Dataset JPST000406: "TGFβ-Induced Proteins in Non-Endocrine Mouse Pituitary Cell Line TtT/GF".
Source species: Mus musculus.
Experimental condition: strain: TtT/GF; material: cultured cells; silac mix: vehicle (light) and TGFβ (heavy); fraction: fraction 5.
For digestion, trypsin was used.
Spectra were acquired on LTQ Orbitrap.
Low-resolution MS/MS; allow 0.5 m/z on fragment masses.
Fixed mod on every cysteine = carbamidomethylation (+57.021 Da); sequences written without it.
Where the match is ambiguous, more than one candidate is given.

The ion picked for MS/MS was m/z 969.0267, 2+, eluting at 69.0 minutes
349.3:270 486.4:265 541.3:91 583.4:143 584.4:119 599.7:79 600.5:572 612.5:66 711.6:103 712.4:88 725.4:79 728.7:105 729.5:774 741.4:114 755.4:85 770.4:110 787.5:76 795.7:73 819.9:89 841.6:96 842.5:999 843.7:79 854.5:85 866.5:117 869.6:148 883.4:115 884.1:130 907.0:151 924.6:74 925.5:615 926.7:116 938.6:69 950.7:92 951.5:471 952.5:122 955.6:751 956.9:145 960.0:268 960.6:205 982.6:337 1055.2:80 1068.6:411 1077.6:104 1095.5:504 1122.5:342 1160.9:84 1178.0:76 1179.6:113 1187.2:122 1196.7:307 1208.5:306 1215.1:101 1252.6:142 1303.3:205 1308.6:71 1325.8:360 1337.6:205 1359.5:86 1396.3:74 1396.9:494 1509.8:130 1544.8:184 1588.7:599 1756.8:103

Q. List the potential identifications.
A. AVQEIAEQLLLENHPAR(+6.02)
How sure: confident

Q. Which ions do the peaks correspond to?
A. 349.3 y3; 486.4 y4; 541.3 b5; 583.4 y5-NH3; 600.5 y5; 612.5 b6; 729.5 y6; 741.4 b7; 755.4 y13++; 819.9 y14++; 842.5 y7; 843.7 y7 iso1; 869.6 b8; 884.1 y15++; 924.6 y16-H2O++; 938.6 y8-NH3; 955.6 y8; 960.0 precursor-H2O++; 982.6 b9; 1068.6 y9; 1077.6 b10-H2O; 1095.5 b10; 1179.6 y10-NH3; 1196.7 y10; 1308.6 y11-NH3; 1325.8 y11; 1337.6 b12; 1396.9 y12; 1509.8 y13; 1588.7 b14; 1756.8 b16

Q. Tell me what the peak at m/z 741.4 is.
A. m/z 741.4 is due to b7, that is, the first 7 residues (AVQEIAE), charge 1+.

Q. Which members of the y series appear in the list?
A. y3, y4, y5, y6, y7, y8, y9, y10, y11, y12, y13, y14 and y15.

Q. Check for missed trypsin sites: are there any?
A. Missed sites: 0.

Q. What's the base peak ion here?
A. The m/z 842.5 peak is y7, meaning the last 7 residues (LENHPAR), charge 1+.